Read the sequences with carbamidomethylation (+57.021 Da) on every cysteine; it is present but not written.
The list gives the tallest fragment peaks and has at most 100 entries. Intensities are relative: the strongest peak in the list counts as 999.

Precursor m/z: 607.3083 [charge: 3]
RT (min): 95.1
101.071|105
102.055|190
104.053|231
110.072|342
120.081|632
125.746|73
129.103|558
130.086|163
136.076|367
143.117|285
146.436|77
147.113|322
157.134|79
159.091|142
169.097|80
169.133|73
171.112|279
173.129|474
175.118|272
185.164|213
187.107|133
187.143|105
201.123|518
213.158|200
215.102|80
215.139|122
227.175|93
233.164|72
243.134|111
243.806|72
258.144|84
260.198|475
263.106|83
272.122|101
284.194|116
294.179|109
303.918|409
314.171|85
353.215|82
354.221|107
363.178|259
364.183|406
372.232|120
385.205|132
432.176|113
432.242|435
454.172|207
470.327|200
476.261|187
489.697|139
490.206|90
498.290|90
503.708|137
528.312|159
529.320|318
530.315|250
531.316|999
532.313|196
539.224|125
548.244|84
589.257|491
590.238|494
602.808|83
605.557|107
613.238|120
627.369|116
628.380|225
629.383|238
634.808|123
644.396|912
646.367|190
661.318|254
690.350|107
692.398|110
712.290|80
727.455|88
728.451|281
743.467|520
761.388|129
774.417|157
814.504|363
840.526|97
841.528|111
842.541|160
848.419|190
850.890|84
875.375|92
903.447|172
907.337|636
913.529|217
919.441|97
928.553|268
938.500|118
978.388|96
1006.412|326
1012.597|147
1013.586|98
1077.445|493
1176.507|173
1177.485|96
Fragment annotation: y1 147.113; y2 260.198; y4 432.242; y5 531.316; y6 644.396; y7 743.467; y7 2+ 372.232; y8 814.504; b3 432.176; b7 907.337; b7 2+ 454.172; b8 1006.412; b8 2+ 503.708; b9 1077.445; b9 2+ 539.224; b10 1176.507; y1-H2O 129.103; y1-NH3 130.086; y6-NH3 627.369; int(VGD) 272.122; int(AVL) 284.194; int(DVAV) 385.205; immonium Q 101.071; immonium M 104.053; immonium H 110.072; immonium Y 136.076
Call: MYHQTMDVAVLVGDLK (confident, 99%)
Molecular formula: C80H130N20O24S2
Share of listed intensity explained: 40%
Backbone bonds with an ion: 9 of 15
Measured neutral mass: 1818.903 Da

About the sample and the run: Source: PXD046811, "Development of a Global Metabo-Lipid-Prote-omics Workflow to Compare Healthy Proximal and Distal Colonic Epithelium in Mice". The sample was sourced from Mus musculus. Experimental condition: genotype: wild type; health: healthy. Digest: trypsin. Instrument = Q Exactive HF-X; fragmentation = HCD.